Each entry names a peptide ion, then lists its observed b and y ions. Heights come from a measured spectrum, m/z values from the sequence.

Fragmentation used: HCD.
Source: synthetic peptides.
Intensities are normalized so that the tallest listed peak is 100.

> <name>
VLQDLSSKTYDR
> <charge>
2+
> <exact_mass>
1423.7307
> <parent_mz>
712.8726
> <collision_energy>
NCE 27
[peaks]
606.796 = 100 <y10++>;
663.338 = 58 <y11++>;
856.416 = 57 <y7>;
1084.527 = 42 <y9>;
1212.585 = 32 <y10>;
175.119 = 27 <y1>;
213.160 = 24 <b2>;
769.384 = 24 <y6>;
456.245 = 24 <b4>;
969.500 = 22 <y8>;
554.257 = 18 <y4>;
1250.626 = 13 <b11>;
341.218 = 13 <b3>;
542.767 = 11 <y9++>;
682.352 = 10 <y5>;
569.329 = 8 <b5>;
485.254 = 8 <y8++>;
453.209 = 7 <y3>;
972.536 = 4 <b9>;
290.146 = 4 <y2>;
656.361 = 3 <b6>;
871.488 = 3 <b8>;
1325.670 = 1 <y11>

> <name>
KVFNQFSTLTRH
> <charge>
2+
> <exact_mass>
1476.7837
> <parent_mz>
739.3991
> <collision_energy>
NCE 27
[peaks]
625.817 = 100 <y10++>;
861.458 = 83 <y7>;
714.389 = 70 <y6>;
1250.628 = 70 <y10>;
661.864 = 57 <b11++>;
1103.559 = 50 <y9>;
156.077 = 43 <y1>;
675.352 = 41 <y11++>;
989.516 = 38 <y8>;
413.226 = 22 <y3>;
627.357 = 19 <y5>;
375.239 = 18 <b3>;
228.171 = 17 <b2>;
1349.696 = 16 <y11>;
526.310 = 16 <y4>;
312.178 = 14 <y2>;
764.409 = 13 <b6>;
489.282 = 11 <b4>;
552.283 = 9 <y9++>;
1322.722 = 9 <b11>;
1065.573 = 6 <b9>;
851.441 = 6 <b7>;
495.262 = 4 <y8++>;
952.489 = 4 <b8>;
1166.620 = 2 <b10>

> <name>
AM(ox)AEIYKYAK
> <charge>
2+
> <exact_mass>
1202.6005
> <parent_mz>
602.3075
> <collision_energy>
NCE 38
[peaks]
219.080 = 100 <b2>;
147.113 = 76 <y1>;
381.213 = 66 <y3>;
672.372 = 50 <y5>;
509.308 = 46 <y4>;
218.150 = 42 <y2>;
785.456 = 40 <y6>;
985.535 = 39 <y8>;
290.117 = 35 <b3>;
914.498 = 29 <y7>;
419.159 = 15 <b4>;
493.271 = 8 <y8++>

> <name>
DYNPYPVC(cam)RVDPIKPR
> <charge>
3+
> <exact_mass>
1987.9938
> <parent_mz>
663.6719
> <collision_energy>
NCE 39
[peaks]
610.404 = 100 <y5>;
668.880 = 38 <y11++>;
175.119 = 27 <y1>;
798.938 = 23 <y13++>;
272.172 = 16 <y2>;
750.411 = 10 <y12++>;
279.098 = 10 <b2>;
400.267 = 4 <y3>;
855.959 = 4 <y14++>;
937.491 = 3 <y15++>

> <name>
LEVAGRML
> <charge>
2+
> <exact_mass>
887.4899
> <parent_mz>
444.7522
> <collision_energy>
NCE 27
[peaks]
646.370 = 100 <y6>;
243.134 = 58 <b2>;
547.302 = 53 <y5>;
775.413 = 22 <y7>;
476.265 = 19 <y4>;
342.202 = 5 <b3>;
757.403 = 4 <b7>;
132.102 = 4 <y1>;
323.689 = 3 <y6++>;
274.155 = 2 <y5++>;
263.142 = 1 <y2>;
419.243 = 1 <y3>

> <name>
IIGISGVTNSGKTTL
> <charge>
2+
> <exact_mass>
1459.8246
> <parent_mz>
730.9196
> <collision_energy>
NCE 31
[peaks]
284.197 = 100 <b3>;
1064.558 = 67 <y11>;
227.175 = 55 <b2>;
1234.664 = 53 <y13>;
821.436 = 35 <y8>;
977.526 = 22 <y10>;
606.346 = 16 <y6>;
720.389 = 14 <y7>;
519.314 = 13 <y5>;
233.150 = 8 <y2>;
462.292 = 7 <y4>;
920.505 = 7 <y9>;
397.281 = 5 <b4>;
1177.642 = 5 <y12>;
1347.748 = 4 <y14>;
132.102 = 3 <y1>;
334.197 = 2 <y3>;
640.403 = 2 <b7>;
484.313 = 2 <b5>;
674.378 = 2 <y14++>;
1228.690 = 2 <b13>;
541.334 = 2 <b6>;
942.525 = 2 <b10>;
741.451 = 1 <b8>;
532.783 = 1 <y11++>;
1329.737 = 1 <b14>;
411.222 = 1 <y8++>;
665.372 = 1 <b14++>;
617.836 = 1 <y13++>;
855.493 = 1 <b9>

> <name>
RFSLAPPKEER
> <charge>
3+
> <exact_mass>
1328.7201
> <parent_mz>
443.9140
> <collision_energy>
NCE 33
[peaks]
575.330 = 100 <b5>;
658.352 = 87 <y5>;
378.206 = 53 <y6++>;
504.293 = 47 <b4>;
755.405 = 21 <y6>;
329.680 = 21 <y5++>;
561.299 = 19 <y4>;
304.162 = 16 <y2>;
391.209 = 14 <b3>;
175.119 = 12 <y1>;
433.204 = 12 <y3>;
288.169 = 2 <b5++>;
513.783 = 1 <y9++>;
513.790 = 1 <b9++>;
826.442 = 1 <y7>;
413.725 = 1 <y7++>;
281.153 = 1 <y4++>;
672.383 = 1 <b6>;
336.695 = 1 <b6++>;
587.317 = 1 <y10++>;
252.650 = 1 <b4++>;
578.311 = 1 <b10++>;
1026.558 = 1 <y9>;
1173.626 = 1 <y10>

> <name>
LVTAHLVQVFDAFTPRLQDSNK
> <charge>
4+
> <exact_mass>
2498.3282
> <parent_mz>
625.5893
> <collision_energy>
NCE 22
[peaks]
763.066 = 100 <y20+++>;
696.349 = 58 <y12++>;
769.884 = 55 <y13++>;
213.160 = 30 <b2>;
638.836 = 24 <y11++>;
819.418 = 22 <y14++>;
431.761 = 21 <b8++>;
603.317 = 17 <y10++>;
481.295 = 16 <b9++>;
961.583 = 14 <b9>;
862.515 = 14 <b8>;
513.591 = 13 <y13+++>;
796.089 = 8 <y21+++>;
612.343 = 8 <b11++>;
734.456 = 8 <b7>;
883.447 = 7 <y15++>;
529.783 = 6 <y9++>;
554.829 = 6 <b10++>;
729.383 = 5 <y19+++>;
589.300 = 5 <y15+++>;
647.861 = 4 <b12++>;
479.259 = 4 <y8++>;
705.704 = 4 <y18+++>;
546.614 = 3 <y14+++>;
261.156 = 3 <y2>;
348.188 = 3 <y3>;
522.303 = 3 <b5>;
721.396 = 3 <b13++>;
147.113 = 3 <y1>;
599.333 = 2 <b16+++>;
314.207 = 2 <b3>